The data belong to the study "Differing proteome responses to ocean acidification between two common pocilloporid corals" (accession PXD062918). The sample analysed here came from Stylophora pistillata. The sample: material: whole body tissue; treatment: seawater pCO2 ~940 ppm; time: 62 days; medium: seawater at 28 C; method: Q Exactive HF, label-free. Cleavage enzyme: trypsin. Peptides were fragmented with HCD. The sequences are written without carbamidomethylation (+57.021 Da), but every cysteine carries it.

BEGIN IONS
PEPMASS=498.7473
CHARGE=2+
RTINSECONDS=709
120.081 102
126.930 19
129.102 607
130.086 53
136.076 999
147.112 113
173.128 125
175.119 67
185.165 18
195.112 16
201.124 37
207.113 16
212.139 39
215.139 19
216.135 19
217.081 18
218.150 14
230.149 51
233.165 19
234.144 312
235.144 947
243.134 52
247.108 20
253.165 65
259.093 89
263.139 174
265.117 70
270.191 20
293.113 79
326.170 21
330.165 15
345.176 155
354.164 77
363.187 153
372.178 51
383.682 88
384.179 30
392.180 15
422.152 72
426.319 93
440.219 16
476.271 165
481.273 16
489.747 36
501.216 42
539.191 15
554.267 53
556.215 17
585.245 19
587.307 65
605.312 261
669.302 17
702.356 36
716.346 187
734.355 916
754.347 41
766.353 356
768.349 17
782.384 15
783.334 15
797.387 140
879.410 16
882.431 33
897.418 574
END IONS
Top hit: VYEEIESK (prob. 0.99)
Formula: C44H69N9O17
Monoisotopic mass: 995.4811 Da
Mass error: -1.1 ppm
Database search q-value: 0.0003
Source protein: Uncharacterized protein (AWC38_SpisGene15266, A0A2B4RVF0)
Annotation: 129.102 is y1-18, 130.086 is y1-17, 136.076 is Y immonium, 147.112 is y1, 215.139 is EI-28 internal, 216.135 is y2-18, 217.081 is ES internal, 234.144 is y2, 235.144 is a2, 243.134 is EI internal, 259.093 is EE internal, 263.139 is b2, 265.117 is YE-28 internal, 293.113 is YE internal, 330.165 is IES internal, 345.176 is y3-18, 354.164 is EEI-18 internal, 363.187 is y3, 372.178 is EEI internal, 392.180 is b3, 422.152 is YEE internal, 476.271 is y4, 501.216 is EEIE internal, 587.307 is y5-18, 605.312 is y5, 716.346 is y6-18, 734.355 is y6, 879.410 is y7-18, 897.418 is y7